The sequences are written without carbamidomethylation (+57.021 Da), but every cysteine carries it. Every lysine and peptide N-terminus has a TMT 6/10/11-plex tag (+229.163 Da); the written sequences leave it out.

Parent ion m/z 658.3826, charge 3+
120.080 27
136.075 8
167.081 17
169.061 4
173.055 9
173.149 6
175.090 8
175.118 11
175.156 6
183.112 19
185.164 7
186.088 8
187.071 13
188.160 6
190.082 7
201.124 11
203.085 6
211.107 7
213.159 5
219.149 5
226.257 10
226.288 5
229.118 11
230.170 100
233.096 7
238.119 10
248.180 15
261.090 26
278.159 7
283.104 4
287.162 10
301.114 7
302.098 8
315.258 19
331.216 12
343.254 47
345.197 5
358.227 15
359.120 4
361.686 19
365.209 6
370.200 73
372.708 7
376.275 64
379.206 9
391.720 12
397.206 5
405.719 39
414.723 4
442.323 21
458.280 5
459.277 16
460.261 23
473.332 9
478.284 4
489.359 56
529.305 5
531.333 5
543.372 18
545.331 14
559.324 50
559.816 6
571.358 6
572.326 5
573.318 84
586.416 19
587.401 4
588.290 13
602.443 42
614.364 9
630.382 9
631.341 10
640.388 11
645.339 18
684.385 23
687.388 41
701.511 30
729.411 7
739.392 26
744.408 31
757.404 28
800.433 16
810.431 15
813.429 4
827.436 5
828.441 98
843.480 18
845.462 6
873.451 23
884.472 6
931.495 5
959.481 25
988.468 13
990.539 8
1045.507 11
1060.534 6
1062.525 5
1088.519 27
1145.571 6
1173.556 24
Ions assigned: cleaved tag at 230.170 | int DGQ at 301.114 | int GED at 302.098 | b1 at 331.216 | int GEDG at 359.120 | y1 at 376.275 | b2 at 460.261 | y2 at 489.359 | a3 at 531.333 | b3 at 559.324 | y3 at 602.443 | b4 at 687.388 | y4 at 701.511 | b5 at 744.408 | b6 at 873.451 | b7 at 988.468 | b8 at 1045.507 | b9 at 1173.556
Assignment: TEVQGEDGQVVLIK
Estimated confidence: 0.99
Modified residues: only the fixed ones
Theoretical neutral mass: 1972.1247 Da
Precursor mass error: +0.7 ppm
Intensity explained: 32%
Backbone bonds with an ion: 13 of 13
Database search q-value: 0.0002
Residues the ladder does not order: none

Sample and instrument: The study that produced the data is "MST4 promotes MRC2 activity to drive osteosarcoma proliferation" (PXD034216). Sample from Homo sapiens. Sample details: strain: SaOS-2; material: osteosarcoma cells; tmt mix: MST4 overexpression and empty vector control, three replicates each. Digestion was done with trypsin. The instrument in this experiment was Orbitrap Fusion; ions were fragmented by HCD.